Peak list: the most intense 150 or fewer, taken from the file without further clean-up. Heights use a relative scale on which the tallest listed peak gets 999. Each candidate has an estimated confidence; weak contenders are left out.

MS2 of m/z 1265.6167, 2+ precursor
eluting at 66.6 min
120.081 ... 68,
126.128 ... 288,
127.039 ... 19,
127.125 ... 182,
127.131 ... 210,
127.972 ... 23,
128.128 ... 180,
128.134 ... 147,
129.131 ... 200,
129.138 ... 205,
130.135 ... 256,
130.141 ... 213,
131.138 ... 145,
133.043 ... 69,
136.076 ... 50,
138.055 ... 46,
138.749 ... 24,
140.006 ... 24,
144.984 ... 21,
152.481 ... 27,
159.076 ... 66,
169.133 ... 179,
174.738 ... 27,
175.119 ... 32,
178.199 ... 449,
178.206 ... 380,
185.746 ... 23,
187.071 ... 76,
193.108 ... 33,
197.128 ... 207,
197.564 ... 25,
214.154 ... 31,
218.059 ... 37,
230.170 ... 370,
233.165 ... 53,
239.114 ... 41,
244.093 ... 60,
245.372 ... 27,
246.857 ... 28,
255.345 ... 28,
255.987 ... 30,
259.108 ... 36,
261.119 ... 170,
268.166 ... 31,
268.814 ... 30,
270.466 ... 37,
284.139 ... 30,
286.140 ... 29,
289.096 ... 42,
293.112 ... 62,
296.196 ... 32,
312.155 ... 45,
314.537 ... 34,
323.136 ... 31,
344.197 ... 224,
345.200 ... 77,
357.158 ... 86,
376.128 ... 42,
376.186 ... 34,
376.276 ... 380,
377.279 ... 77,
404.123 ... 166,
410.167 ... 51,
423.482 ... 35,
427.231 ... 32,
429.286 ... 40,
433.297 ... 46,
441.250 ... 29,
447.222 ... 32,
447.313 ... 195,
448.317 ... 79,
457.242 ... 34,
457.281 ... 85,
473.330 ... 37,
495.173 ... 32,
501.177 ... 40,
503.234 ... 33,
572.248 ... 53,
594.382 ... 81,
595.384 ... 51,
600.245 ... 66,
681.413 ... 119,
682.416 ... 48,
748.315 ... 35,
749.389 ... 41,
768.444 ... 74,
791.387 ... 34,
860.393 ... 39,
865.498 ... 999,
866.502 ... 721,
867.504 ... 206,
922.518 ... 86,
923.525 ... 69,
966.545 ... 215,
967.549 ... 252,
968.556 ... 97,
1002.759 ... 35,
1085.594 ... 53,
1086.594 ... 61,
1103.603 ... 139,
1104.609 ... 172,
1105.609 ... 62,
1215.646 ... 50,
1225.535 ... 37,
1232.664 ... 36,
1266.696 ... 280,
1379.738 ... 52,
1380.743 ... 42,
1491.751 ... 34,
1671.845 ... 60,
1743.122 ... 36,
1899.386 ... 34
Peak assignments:
- 376.276: y1+ +K[+229.1629]
- 447.313: y2+ +A
- 594.382: y3+ +F
- 681.413: y4+ +S
- 768.444: y5+ +S
- 865.498: y6+ +P
- 966.545: y7+ +T
- 1103.603: y8+ +H
- 187.071: b2+ +DA
- 244.093: b3+ +G
- 404.123: b4+ +C[+57.0215]
- 501.177: b5+ +P
- 600.245: b6+ +V
- 860.393: b8+ +FL
- 1085.594: y8-H2O+
- 159.076: a2+
- 376.128: a4+
- 572.248: a6+
- 286.140: int(TPS)
- 289.096: int(AGC[+57.0215])
- 344.197: int(PVF)
- 357.158: int(C[+57.0215]PV)
- 457.281: int(PVFL)
- 749.389: int(PVFLYE)
- 120.081: imm. F
- 133.043: imm. C(cam)
- 136.076: imm. Y
- 230.170: cleaved tag
- 126.128: tag reporter
- 127.125: tag reporter
- 127.131: tag reporter
- 128.128: tag reporter
- 128.134: tag reporter
- 129.131: tag reporter
- 129.138: tag reporter
- 130.135: tag reporter
- 130.141: tag reporter
- 131.138: tag reporter
- 345.200: int(PVF) iso1
- 377.279: y1+ iso1
- 448.317: y2+ iso1
- 595.384: y3+ iso1
- 682.416: y4+ iso1
- 866.502: y6+ iso1
- 867.504: y6+ iso2
- 967.549: y7+ iso1
- 968.556: y7+ iso2
- 1086.594: y8-H2O+ iso1
- 1104.609: y8+ iso1
- 1105.609: y8+ iso2
Top hit: DAGC[+57.0215]PVFLYEFQHTPSSFAK[+229.1629]
Confidence: 0.99
Mods: carbamidomethylation on C4 and a TMT 6/10/11-plex tag on K20 | Chemical formula: C114[13C]4H169N26[15N]O33S | Calculated monoisotopic mass: 2529.2201 Da | Precursor mass error: -0.5 ppm | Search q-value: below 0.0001

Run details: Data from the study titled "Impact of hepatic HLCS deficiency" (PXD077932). The biological source of the sample is Mus musculus. Sample conditions: run type: fraction series; material: liver; genotype: Hlcs floxed; time: 24 h fasted; tmt mix: eGFP-injected control and iCre-injected Hlcs liver knockout; fraction: 3. Digestion enzyme: trypsin. Instrument used: Orbitrap Fusion Lumos. Fragmentation used: HCD.